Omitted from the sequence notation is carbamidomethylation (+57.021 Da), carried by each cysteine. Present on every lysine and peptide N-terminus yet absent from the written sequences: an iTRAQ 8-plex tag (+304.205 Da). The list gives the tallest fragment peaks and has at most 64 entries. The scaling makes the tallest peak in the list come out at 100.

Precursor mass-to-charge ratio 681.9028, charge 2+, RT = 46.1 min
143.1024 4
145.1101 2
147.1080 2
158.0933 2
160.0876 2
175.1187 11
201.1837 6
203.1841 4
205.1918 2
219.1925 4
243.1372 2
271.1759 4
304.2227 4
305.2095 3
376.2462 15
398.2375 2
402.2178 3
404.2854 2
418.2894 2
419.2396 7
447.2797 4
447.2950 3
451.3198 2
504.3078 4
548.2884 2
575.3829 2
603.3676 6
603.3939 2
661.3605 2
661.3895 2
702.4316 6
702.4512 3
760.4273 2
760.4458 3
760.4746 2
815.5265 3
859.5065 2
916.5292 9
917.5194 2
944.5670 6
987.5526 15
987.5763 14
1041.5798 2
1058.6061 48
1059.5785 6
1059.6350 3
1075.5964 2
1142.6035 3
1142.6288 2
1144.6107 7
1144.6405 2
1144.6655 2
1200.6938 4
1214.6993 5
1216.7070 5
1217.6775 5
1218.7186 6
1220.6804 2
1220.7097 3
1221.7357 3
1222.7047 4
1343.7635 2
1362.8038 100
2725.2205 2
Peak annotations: 175.1187 is y1; 419.2396 is y3; 548.2884 is y4; 661.3605 is y5; 760.4458 is y6; 859.5065 is y7; 916.5292 is y8; 987.5763 is y9; 376.2462 is b1; 447.2797 is b2; 504.3078 is b3; 603.3676 is b4; 702.4512 is b5; 815.5265 is b6; 944.5670 is b7; 1075.5964 is b8; 158.0933 is y1-17; 271.1759 is y2-17; 402.2178 is y3-17; 575.3829 is a4; 1362.8038 is precursor; 305.2095 is intact tag
Putative peptide: AAGVVLEMIR
Estimated probability: 0.99
Modifications: only the fixed ones | Chemical formula: C53[13C]7H107N16[15N]O16S | Monoisotopic mass: 1361.8008 Da | Error: -7.1 ppm | Matched intensity: 52% | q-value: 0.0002 | Protein match: RuvB-like 2 (Ruvbl2, Q9WTM5) | Location: 55-64 | Species: Mus musculus | Stretches of unproven order: none

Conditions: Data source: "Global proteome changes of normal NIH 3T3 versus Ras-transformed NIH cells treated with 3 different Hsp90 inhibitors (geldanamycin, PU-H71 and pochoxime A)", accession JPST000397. Sample origin: Mus musculus. Sample conditions: material: cultured fibroblast cells; time: 24 h treatment; medium: DMEM with 10% fetal bovine serum; mixed in run: normal NIH-3T3 and Ras-transformed NIH-3T3 cells treated with vehicle (DMSO), geldanamycin, PU-H71 or pochoxime A. Protein digestion was performed with trypsin. Note that the instrument was TripleTOF 5600.